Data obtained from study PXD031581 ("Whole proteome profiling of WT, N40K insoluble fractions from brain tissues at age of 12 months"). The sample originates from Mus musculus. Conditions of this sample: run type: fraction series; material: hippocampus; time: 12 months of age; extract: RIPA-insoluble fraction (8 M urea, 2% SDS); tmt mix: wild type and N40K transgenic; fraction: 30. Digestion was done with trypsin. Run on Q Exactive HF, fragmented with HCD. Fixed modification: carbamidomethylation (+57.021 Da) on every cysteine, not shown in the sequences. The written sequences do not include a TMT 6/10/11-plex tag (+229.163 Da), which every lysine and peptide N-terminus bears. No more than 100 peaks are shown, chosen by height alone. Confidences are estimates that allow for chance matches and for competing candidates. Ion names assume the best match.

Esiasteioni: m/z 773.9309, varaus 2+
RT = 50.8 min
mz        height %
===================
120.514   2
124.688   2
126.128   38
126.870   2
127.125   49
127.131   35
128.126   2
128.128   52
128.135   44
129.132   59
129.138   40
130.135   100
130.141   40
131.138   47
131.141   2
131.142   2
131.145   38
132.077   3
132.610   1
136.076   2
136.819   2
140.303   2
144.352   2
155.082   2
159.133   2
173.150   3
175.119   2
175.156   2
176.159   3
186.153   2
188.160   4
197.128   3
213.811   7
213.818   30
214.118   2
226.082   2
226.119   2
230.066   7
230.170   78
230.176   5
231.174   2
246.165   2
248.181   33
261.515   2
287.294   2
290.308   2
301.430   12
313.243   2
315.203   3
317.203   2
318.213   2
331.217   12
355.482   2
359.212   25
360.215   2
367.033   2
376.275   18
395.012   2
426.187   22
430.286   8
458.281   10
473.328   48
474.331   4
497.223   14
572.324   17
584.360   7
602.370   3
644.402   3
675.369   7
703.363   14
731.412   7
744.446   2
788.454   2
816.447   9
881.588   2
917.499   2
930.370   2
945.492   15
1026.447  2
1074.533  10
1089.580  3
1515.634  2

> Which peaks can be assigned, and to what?
y1 +K at 376.275, y2 +P at 473.328, y3 +E at 602.370, y4 +E at 731.412, y7 +NML at 1089.580, b1 +E at 359.212, b2 +V at 458.281, b3 +N at 572.324, b4 +M at 703.363, b5 +L at 816.447, b6 +E at 945.492, b7 +E at 1074.533, y3-H2O at 584.360, a1 at 331.217, a2 at 430.286, a4 at 675.369, a5 at 788.454, a6 at 917.499, internal VN at 214.118, intact tag at 230.170, reporter ion at 126.128, reporter ion at 127.125, reporter ion at 127.131, reporter ion at 128.126, reporter ion at 128.128, reporter ion at 128.135, reporter ion at 129.132, reporter ion at 129.138, reporter ion at 130.135, reporter ion at 130.141, reporter ion at 131.138, reporter ion at 131.141, reporter ion at 131.142, reporter ion at 131.145, intact tag 13C at 231.174, b1 13C at 360.215, y2 13C at 474.331

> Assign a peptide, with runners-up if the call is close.
EVNMLEEPK (99%)

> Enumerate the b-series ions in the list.
b1, b2, b3, b4, b5, b6 and b7.